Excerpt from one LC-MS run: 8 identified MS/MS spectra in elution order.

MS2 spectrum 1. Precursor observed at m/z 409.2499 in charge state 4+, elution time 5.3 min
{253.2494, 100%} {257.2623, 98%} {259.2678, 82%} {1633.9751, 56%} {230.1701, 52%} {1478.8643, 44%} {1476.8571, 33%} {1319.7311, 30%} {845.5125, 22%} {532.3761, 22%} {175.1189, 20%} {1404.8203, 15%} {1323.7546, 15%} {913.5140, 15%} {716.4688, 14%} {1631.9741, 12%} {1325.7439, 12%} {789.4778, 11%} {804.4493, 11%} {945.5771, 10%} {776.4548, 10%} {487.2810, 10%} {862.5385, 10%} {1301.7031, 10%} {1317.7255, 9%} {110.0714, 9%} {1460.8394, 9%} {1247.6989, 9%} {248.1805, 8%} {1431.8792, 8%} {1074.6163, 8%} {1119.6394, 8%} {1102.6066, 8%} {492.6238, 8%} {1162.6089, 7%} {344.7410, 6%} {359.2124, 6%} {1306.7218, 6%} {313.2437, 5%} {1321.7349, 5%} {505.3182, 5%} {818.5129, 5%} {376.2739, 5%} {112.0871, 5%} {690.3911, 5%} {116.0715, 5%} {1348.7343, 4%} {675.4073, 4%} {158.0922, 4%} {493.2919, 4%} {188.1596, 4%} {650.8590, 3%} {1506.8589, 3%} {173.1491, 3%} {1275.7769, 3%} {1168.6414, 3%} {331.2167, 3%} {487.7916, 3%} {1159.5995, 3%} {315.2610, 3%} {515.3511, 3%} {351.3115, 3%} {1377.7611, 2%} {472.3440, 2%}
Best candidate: [TMT6plex]-EK[TMT6plex]EQEK[TMT6plex]R (0.90)
Protein: Cupin type-1 domain-containing protein (KIW84_024656, A0A9D5BCZ9); Stretches of unproven order: none
Matched peaks:
y1: 175.12
y2: 532.38
y3++: 331.22
y4: 789.48
y6: 1275.78
b1: 359.21
b2: 716.47
b3: 845.51
b5: 1102.61
y1-NH3: 158.09
y2-NH3: 515.35
a5: 1074.62
precursor: 1633.98
imm R-NH3: 112.09
cleaved tag: 230.17

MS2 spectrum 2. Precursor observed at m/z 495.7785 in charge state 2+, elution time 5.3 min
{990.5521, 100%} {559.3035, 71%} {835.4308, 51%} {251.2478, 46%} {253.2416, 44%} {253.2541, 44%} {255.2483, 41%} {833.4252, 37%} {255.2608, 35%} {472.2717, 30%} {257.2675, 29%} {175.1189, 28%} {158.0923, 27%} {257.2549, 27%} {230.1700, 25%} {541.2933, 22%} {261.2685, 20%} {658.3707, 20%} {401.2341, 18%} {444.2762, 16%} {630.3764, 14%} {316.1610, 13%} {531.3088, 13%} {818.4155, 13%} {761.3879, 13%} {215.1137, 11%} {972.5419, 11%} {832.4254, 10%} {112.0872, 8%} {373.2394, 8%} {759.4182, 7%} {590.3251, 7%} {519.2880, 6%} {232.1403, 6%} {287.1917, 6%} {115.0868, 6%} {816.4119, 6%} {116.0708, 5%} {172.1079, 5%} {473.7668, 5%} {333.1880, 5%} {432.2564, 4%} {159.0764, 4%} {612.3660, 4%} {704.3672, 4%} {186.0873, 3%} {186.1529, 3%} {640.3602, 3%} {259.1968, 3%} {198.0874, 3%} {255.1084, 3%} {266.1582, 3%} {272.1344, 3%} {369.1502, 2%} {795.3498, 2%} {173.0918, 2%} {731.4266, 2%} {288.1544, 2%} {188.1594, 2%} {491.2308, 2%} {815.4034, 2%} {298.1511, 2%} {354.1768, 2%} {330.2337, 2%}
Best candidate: [TMT6plex]-GNASVTGR (0.99)
Protein: argininosuccinate synthase (KIW84_054050, A0A9D4WWL8); Stretches of unproven order: none
Matched peaks:
y1: 175.12
y2: 232.14
y3: 333.19
y4: 432.26
y5: 519.29
y6: 590.33
y7: 704.37
b1: 287.19
b2: 401.23
b3: 472.27
b4: 559.30
b5: 658.37
b6: 759.42
y1-NH3: 158.09
y2-NH3: 215.11
y3-NH3: 316.16
b4-H2O: 541.29
b5-H2O: 640.36
a1: 259.20
a2: 373.24
a3: 444.28
a4: 531.31
a5: 630.38
a6: 731.43
precursor: 990.55
SVT internal: 288.15
imm R-NH3: 112.09
cleaved tag: 230.17

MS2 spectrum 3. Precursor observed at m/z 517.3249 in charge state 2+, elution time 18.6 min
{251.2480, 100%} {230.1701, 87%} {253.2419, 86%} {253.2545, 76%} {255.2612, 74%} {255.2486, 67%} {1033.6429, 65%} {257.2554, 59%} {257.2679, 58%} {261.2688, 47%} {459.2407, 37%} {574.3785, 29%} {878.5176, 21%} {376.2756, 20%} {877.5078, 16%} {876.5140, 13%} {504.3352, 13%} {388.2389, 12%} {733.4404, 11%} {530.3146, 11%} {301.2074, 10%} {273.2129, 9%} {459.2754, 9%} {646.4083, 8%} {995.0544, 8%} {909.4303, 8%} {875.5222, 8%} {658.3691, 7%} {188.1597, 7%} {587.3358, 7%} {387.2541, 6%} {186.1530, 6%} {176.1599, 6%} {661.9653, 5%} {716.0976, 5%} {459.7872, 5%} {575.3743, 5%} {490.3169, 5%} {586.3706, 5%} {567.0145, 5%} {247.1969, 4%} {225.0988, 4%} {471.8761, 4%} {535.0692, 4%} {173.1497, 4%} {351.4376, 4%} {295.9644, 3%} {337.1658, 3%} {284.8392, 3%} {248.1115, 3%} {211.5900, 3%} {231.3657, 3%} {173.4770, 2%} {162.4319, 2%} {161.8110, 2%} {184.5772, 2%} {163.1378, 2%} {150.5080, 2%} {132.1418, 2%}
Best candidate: [TMT6plex]-ASAAGAK[TMT6plex] (0.90)
Protein: 60S ribosomal protein L22B (KIW84_030554, A0A9D4XTF6); Stretches of unproven order: none
Matched peaks:
y1: 376.28
y3: 504.34
y4: 575.37
y5: 646.41
y6: 733.44
b1: 301.21
b2: 388.24
b3: 459.28
b4: 530.31
b5: 587.34
b6: 658.37
a1: 273.21
precursor: 1033.64
cleaved tag: 230.17

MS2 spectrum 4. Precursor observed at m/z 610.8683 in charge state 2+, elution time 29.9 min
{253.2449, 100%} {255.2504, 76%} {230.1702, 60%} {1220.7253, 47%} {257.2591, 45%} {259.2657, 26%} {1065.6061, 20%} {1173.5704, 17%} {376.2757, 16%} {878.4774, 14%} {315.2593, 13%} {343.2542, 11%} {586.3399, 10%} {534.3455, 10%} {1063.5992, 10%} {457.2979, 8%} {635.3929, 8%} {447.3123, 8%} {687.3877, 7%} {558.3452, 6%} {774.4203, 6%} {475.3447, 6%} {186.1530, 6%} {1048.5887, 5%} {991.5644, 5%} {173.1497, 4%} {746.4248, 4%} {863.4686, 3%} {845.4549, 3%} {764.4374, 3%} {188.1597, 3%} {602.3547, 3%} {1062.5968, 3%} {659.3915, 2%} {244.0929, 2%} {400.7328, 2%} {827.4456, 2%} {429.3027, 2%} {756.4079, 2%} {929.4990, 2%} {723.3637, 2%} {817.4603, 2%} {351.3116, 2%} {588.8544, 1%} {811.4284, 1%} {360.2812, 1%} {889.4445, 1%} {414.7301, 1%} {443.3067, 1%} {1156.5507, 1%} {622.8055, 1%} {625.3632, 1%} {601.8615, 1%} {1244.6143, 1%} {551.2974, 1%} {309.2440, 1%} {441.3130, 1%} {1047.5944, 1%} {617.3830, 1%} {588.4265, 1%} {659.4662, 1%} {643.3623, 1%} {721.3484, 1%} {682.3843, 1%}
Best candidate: [TMT6plex]-INETSAK[TMT6plex] (0.99)
Stretches of unproven order: none
Matched peaks:
y1: 376.28
y2: 447.31
y3: 534.35
y4: 635.39
y5: 764.44
y6: 878.48
b1: 343.25
b2: 457.30
b3: 586.34
b4: 687.39
b5: 774.42
b6: 845.45
y4-H2O: 617.38
y5-H2O: 746.42
b5-H2O: 756.41
b6-H2O: 827.45
a1: 315.26
a2: 429.30
a3: 558.35
a4: 659.39
a6: 817.46
precursor-H2O++: 601.86
precursor-NH3++: 602.35
precursor: 1220.73
cleaved tag: 230.17
Likely co-fragmented peptide: [TMT6plex]-RQQGEETDAIVK[TMT6plex], charge 3, m/z 611.35; its peaks: y2 475.34, y3 588.43, y4 659.47, b8 1173.57, b9 1244.61

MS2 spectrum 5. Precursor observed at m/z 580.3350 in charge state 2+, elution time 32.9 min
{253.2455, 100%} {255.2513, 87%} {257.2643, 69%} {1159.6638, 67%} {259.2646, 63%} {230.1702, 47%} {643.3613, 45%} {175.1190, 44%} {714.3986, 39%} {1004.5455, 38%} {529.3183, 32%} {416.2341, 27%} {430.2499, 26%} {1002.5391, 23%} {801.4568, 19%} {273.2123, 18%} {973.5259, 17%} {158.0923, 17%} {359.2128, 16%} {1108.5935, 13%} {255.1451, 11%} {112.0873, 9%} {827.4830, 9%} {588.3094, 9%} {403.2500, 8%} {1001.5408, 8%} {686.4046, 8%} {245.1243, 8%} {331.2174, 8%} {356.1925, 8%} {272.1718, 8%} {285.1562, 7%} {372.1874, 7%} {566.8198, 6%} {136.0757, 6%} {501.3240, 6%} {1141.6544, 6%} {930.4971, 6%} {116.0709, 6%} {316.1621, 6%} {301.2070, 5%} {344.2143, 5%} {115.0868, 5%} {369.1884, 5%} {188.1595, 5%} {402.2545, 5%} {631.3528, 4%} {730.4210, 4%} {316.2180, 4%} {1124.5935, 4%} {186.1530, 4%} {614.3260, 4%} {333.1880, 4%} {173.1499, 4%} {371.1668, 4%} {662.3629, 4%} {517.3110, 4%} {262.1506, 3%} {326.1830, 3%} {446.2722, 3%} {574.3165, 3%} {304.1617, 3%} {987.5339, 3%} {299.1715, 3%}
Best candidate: [TMT6plex]-EAVNALASR (0.99)
Protein: Pectinesterase (KIW84_076417, A0A9D4VWF3); Stretches of unproven order: none
Matched peaks:
y1: 175.12
y2: 262.15
y3: 333.19
y4: 446.27
y5: 517.31
y6: 631.35
y7: 730.42
y8: 801.46
b1: 359.21
b2: 430.25
b3: 529.32
b4: 643.36
b5: 714.40
b6: 827.48
y1-NH3: 158.09
y2-NH3: 245.12
y3-NH3: 316.16
y6-NH3: 614.33
a1: 331.22
a2: 402.25
a3: 501.32
a5: 686.40
precursor: 1159.66
AVN internal: 285.16
NAL internal: 299.17
AVNA internal: 356.19
imm R-NH3: 112.09
cleaved tag: 230.17

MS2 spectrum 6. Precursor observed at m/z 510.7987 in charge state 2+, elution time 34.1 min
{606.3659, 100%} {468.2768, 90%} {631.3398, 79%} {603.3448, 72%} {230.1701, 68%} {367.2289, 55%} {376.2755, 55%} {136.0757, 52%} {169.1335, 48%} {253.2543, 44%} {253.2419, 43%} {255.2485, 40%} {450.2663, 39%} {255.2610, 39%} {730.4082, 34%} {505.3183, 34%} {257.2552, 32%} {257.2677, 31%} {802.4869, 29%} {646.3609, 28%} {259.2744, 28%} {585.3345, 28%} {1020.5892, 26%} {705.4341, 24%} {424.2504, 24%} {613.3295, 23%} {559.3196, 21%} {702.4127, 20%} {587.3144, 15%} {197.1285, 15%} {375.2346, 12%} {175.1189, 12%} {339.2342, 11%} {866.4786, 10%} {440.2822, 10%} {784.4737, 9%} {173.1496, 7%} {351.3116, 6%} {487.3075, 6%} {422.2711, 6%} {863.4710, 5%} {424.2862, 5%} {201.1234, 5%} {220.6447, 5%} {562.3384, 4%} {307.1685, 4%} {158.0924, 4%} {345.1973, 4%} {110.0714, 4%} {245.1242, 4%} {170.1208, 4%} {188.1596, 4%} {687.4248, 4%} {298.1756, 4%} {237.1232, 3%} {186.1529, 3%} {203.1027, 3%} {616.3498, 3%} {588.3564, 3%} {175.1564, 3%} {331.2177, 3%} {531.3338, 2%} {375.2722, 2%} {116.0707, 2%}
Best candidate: [TMT6plex]-TSLDISR (0.90)
Stretches of unproven order: I5-S6
Matched peaks:
y1: 175.12
y3: 375.23
y5: 603.34
b1: 331.22
b3: 531.33
b4: 646.36
y1-NH3: 158.09
y2-NH3: 245.12
y4-NH3++: 237.12
y5-H2O: 585.33
precursor: 1020.59
cleaved tag: 230.17
Likely co-fragmented peptide: [TMT6plex]-HTYVPVTEK[TMT6plex], charge 3, m/z 511.30; its peaks: y1 376.28, b2 468.28, y2 505.32, y3 606.37, b3 631.34, y4 705.43, b4 730.41, y5 802.49

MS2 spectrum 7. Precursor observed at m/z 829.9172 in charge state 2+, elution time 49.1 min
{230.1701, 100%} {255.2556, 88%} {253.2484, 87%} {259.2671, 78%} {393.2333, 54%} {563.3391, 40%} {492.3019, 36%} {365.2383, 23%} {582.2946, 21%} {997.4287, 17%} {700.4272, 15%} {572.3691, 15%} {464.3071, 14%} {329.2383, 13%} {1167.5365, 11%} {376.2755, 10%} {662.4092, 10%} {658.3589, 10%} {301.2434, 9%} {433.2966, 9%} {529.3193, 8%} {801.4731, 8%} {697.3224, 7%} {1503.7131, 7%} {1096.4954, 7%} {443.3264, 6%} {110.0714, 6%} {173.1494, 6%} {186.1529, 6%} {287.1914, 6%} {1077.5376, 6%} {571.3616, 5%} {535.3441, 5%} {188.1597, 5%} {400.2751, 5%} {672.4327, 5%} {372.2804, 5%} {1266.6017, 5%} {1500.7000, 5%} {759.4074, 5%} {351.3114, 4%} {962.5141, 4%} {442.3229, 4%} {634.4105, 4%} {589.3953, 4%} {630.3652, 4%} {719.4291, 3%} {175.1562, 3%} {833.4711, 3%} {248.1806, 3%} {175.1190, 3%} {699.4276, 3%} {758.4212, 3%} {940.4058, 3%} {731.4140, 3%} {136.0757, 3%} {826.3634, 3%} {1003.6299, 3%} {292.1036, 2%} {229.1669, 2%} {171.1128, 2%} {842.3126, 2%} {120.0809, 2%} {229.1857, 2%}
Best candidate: [+229.1629]-YVAVGNEDC[+45.9877]GK[+229.1629] (0.90)
Protein: Aspartate-semialdehyde dehydrogenase-like protein (KIW84_032772, A0A9D4XWN3)
Matched peaks:
y1: 376.28
y2: 433.30
y3: 582.29
y4: 697.32
y5: 826.36
y6: 940.41
y7: 997.43
y8: 1096.50
y9: 1167.54
y10: 1266.60
b1: 393.23
b2: 492.30
b3: 563.34
b4: 662.41
b5: 719.43
b6: 833.47
b7: 962.51
b8: 1077.54
a1: 365.24
a2: 464.31
a3: 535.34
a4: 634.41
imm Y: 136.08
cleaved tag: 230.17

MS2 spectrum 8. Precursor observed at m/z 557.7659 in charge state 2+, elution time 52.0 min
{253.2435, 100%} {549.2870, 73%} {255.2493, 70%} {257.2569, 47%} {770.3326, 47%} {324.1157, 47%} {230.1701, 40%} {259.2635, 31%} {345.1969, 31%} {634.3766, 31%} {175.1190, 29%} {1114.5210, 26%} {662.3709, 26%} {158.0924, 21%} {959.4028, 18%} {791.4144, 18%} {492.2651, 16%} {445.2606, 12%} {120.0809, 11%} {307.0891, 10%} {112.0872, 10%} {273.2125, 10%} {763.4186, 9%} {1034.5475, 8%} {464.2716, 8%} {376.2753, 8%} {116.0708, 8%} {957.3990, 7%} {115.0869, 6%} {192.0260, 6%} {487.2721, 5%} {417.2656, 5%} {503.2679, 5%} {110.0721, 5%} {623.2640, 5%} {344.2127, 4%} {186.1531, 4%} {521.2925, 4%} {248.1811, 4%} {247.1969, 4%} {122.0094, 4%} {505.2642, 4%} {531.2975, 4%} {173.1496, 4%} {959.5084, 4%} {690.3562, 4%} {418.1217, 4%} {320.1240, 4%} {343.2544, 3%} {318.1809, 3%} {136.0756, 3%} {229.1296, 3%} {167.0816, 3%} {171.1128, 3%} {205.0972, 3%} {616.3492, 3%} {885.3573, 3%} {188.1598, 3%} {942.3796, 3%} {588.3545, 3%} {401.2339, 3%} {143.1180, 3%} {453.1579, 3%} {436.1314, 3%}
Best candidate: [+229.1629]-DFGIEC[+45.9877]R (0.90)
Matched peaks:
y1: 175.12
y2: 324.12
y3: 453.16
y5: 623.26
y6: 770.33
b1: 345.20
b2: 492.27
b3: 549.29
b4: 662.37
b5: 791.41
y1-NH3: 158.09
y2-NH3: 307.09
y3-NH3: 436.13
a2: 464.27
a3: 521.29
a4: 634.38
a5: 763.42
precursor: 1114.52
FGI internal: 318.18
imm R-NH3: 112.09
imm F: 120.08
cleaved tag: 230.17

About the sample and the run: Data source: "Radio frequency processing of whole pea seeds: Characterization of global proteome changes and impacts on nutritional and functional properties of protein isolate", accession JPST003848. Organism(s): Lathyrus oleraceus subsp. oleraceus. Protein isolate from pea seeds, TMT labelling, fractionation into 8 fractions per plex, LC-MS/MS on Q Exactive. The sample: material: seed protein isolate. Proteolysis: trypsin. Acquisition was done on Q Exactive.